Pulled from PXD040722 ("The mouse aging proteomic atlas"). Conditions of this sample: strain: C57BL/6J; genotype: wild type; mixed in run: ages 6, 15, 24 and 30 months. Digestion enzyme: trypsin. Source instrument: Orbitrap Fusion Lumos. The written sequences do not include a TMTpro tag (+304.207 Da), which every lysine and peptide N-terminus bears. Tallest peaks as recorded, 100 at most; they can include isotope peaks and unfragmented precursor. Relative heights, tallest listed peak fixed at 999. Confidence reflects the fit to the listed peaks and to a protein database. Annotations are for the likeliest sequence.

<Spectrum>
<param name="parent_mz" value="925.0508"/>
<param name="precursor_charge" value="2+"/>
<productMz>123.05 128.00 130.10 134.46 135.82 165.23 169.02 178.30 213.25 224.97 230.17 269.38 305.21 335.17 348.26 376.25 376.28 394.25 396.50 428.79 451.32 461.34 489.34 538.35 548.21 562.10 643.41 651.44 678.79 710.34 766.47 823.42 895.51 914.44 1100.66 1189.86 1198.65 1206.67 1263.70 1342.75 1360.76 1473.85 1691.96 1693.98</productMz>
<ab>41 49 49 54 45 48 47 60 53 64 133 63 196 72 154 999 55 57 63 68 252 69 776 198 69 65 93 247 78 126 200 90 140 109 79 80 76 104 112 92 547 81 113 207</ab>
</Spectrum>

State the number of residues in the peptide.
12 amino acid residues.

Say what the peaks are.
376.25  b1
489.34  b2
1360.76  y10
451.32  y1
651.44  y3
766.47  y4
538.35  y2
305.21  tag ion
348.26  a1
895.51  y5
1263.70  y9
643.41  b4
1342.75  y10-H2O
1473.85  y11
1198.65  b9
461.34  a2

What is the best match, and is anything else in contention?
ALPGPTIEDLSK (near certain, 99%)

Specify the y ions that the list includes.
y1, y2, y3, y4, y5, y9, y10 and y11.

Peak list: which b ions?
b1, b2, b4 and b9.

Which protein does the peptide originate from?
Heat shock protein beta-3 (Hspb3, Q9QZ57), residues 36 to 47.